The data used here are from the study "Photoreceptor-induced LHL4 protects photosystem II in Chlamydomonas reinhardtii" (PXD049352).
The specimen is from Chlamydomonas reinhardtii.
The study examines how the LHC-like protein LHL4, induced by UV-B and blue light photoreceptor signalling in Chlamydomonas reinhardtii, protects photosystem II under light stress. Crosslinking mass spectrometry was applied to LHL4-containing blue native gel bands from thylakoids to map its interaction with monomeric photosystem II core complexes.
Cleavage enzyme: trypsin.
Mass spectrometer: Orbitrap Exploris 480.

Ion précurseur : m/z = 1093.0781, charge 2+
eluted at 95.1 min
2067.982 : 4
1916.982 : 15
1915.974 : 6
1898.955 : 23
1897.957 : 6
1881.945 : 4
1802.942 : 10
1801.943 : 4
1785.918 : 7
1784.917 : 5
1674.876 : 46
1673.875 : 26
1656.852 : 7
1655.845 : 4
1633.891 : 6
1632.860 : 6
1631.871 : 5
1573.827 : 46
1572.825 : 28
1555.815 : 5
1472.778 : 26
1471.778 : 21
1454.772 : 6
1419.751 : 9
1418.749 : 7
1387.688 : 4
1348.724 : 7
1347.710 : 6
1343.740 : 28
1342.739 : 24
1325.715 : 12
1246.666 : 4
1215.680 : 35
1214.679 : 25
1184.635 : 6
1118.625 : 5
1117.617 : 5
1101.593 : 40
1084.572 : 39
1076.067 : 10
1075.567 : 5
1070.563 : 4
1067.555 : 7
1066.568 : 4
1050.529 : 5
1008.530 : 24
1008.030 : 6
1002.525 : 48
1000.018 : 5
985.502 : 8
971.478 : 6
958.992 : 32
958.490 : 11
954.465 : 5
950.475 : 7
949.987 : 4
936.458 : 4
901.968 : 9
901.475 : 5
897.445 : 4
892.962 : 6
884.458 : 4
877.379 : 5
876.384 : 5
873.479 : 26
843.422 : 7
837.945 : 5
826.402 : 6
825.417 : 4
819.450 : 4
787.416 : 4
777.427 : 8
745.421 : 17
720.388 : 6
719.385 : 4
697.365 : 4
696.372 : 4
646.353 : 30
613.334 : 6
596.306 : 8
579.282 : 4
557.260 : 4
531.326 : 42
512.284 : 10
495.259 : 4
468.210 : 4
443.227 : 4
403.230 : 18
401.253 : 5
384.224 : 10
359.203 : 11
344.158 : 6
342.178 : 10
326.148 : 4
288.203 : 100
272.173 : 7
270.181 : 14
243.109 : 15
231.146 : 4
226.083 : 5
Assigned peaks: 288.203 is y2 +LR | 403.230 is y3 +D | 531.326 is y4 +K | 646.353 is y5 +D | 745.421 is y6 +V | 873.479 is y7 +Q | 1002.525 is y8 +E | 1101.593 is y9 +V | 1214.679 is y10 +L | 1342.739 is y11 +Q | 1471.778 is y12 +E | 1572.825 is y13 +T | 1673.875 is y14 +T | 1801.943 is y15 +Q | 901.475 is y15 2+ | 1915.974 is y16 +N | 958.490 is y16 2+ | 1008.030 is y17 2+ +V | 270.181 is b3 +GIV | 384.224 is b4 +N | 512.284 is b5 +Q | 613.334 is b6 +T | 843.422 is b8 +TE | 971.478 is b9 +Q | 1084.572 is b10 +L | 1897.957 is b17 | 985.502 is y8-NH3 | 1325.715 is y11-NH3 | 1656.852 is y14-NH3 | 1784.917 is y15-NH3 | 892.962 is y15-NH3 2+ | 1898.955 is y16-NH3 | 949.987 is y16-NH3 2+ | 495.259 is b5-NH3 | 596.306 is b6-NH3 | 696.372 is b7-H2O | 825.417 is b8-H2O | 826.402 is b8-NH3 | 243.109 is NQ internal | 326.148 is NQT-H2O internal | 342.178 is VNQ internal | 344.158 is NQT internal | 443.227 is VNQT internal | 901.968 is y15 2+ isotope | 1215.680 is y10 isotope | 1343.740 is y11 isotope | 1472.778 is y12 isotope | 1573.827 is y13 isotope | 1674.876 is y14 isotope | 1785.918 is y15-NH3 isotope
Possible identities: {"GIVNQTTEQLVEQVDKDLR": 0.99}
Modified residues: none; Monoisotopic mass: 2184.1386 Da; Error: +1.4 ppm; Bond coverage: 16 of 18; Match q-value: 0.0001; Protein: Protoporphyrinogen oxidase (Ppx1, Q9T0P9); Protein positions: 459-477; Organism: Chlamydomonas reinhardtii; Neutral mass: 2184.142 Da; Order taken from the database: G1-I2, L18-R19